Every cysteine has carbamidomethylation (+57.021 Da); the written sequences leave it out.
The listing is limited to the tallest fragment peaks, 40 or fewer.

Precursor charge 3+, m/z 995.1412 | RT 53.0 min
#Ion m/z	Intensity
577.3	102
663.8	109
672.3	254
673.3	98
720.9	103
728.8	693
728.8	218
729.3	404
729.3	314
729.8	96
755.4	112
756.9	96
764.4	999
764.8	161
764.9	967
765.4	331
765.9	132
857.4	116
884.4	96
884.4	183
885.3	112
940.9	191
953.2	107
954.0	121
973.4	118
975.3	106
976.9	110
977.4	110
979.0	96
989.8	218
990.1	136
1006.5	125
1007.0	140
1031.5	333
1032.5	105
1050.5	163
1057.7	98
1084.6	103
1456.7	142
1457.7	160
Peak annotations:
673.3: y5
973.4: y8 +NGE
976.9: y17²⁺
1050.5: y18²⁺ +F
884.4: b7
1031.5: b8 +F
672.3: b11²⁺ +PNT
1006.5: b17²⁺
728.8: y12²⁺ or b12²⁺
755.4: b13-H2O²⁺ or y13-H2O²⁺
764.4: y13²⁺ or b13²⁺
940.9: b16-NH3²⁺ or b16-H2O²⁺
1456.7: y12 or b12
885.3: b7 M+1
1032.5: b8 M+1
Match: SDERPLWFPNTLAPSWLNGEYYGDR - 0.90
Elemental formula: C137H191N35O41
Calculated monoisotopic mass: 2982.3937 Da
Intensity explained: 45%
Backbone bonds with an ion: 5 of 24
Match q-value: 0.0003
Neutral mass: 2982.402 Da
Order not fixed by the main ion series: S1-W7, P9-T11, L12-L17, N18-E20, Y21-R25

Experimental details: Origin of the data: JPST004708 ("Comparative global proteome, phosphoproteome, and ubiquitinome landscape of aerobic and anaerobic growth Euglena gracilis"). Sample: Euglena gracilis. Sample conditions: strain: NIES-48; material: cells; treatment: anaerobic (sealed, dark, no shaking, 2 days); medium: nitrogen-free modified Cramer-Myers medium pH 3.5; extract: K-epsilon-GG ubiquitin remnant peptide enrichment; method: timsTOF HT, 60 min gradient, DDA. Cleaved with trypsin. Low-resolution MS/MS; allow 0.5 m/z on fragment masses.